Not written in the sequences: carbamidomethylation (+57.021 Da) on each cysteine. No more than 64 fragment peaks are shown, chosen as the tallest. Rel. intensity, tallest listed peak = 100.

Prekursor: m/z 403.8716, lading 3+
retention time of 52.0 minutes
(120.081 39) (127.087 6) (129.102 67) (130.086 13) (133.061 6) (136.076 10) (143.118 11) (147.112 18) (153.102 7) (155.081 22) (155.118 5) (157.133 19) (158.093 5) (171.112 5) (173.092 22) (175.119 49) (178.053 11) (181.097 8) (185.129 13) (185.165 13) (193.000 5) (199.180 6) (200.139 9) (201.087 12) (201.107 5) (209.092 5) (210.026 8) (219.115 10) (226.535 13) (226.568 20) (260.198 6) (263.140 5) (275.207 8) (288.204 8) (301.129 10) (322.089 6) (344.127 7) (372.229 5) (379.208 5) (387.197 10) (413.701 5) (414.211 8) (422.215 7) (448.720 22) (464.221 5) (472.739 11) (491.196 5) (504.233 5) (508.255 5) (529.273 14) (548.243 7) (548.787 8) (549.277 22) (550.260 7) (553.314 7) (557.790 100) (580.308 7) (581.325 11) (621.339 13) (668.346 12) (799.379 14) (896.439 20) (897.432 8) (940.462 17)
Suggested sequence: IAEPMDFMKK [confident]
Modifications: none
Monoisotopic mass: 1208.5934 Da
Error: -0.3 ppm
Explained intensity: 32%
Cleavages seen: 7 of 9
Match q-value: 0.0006
From protein: 2-oxoacid:ferredoxin oxidoreductase, beta subunit (Ferpe_1200, H9UCP5)
Position in protein: 200-209
Neutral mass: 1208.593 Da
Specificity: one end was not made by the enzyme
Fragment annotation: 147.112 = y(1); 275.207 = y(2); 553.314 = y(4); 668.346 = y(5); 799.379 = y(6); 896.439 = y(7); 448.720 = y(7)++; 185.129 = b(2); 129.102 = y(1)-H2O; 130.086 = y(1)-NH3; 504.233 = y(8)-H2O++; 157.133 = a(2); 344.127 = int. PMD; 491.196 = int. PMDF; 120.081 = immonium F

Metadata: Species: Fervidobacterium pennivorans DSM 9078. Sample details: strain: DSM 9078; genome: CP003260. Protease for the digest: trypsin. Data acquired on Orbitrap Exploris 480.